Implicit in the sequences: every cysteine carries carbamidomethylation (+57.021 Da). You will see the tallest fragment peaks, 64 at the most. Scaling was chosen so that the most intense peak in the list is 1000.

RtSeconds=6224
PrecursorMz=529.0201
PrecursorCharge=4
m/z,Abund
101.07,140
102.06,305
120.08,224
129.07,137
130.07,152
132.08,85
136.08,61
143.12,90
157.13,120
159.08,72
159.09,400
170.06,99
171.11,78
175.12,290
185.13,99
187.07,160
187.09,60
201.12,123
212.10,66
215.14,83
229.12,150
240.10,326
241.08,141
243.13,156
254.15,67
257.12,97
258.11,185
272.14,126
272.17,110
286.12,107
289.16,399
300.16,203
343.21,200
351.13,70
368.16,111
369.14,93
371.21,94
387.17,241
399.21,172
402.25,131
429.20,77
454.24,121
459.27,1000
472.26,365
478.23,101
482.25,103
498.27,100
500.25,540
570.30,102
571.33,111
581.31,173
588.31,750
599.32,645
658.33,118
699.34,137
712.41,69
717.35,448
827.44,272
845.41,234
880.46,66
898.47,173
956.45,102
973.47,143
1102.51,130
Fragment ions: imm(Q) at 101.07, imm(E) at 102.06, AL-CO internal at 157.13, DA-CO internal at 159.08, a2 at 171.11, y1 at 175.12, AL internal at 185.13, DA internal at 187.07, LD-CO internal at 201.12, LE-CO internal at 215.14, LD internal at 229.12, EQ-H2O internal at 240.10, LE internal at 243.13, QQ internal at 257.12, EQ internal at 258.11, y2-NH3 at 272.14, PMG internal at 286.12, y2 at 289.16, LDA internal at 300.16, b4 at 387.17, PMGI internal at 399.21, y3 at 402.25, DALE internal at 429.20, y4 at 459.27, a5 at 472.26, y8-H2O 2+ at 478.23, b5-H2O at 482.25, PMGIV internal at 498.27, b5 at 500.25, y5-H2O at 570.30, a6 at 571.33, b6-H2O at 581.31, y5 at 588.31, b6 at 599.32, y6-H2O at 699.34, b7 at 712.41, y6 at 717.35, b8 at 827.44, y7 at 845.41, b9-H2O at 880.46, b9 at 898.47, y8-NH3 at 956.45, y8 at 973.47, y9 at 1102.51
Interpretation: TPMGIVLDALEQQEEGINR (99%)
PTMs: none | Calculated monoisotopic mass: 2112.0521 Da | Explained intensity: 79% | Backbone bonds with an ion: 15 of 18 | Protein match: PRA1 family protein 3 (ARL6IP5, O75915) | Protein positions: 160-178 | Protein's organism: Homo sapiens | Measured neutral mass: 2112.051 Da | Order not shown by the fragments: T1-G4

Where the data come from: Sample: Homo sapiens. Digested with trypsin. The peptide ions were fragmented by HCD.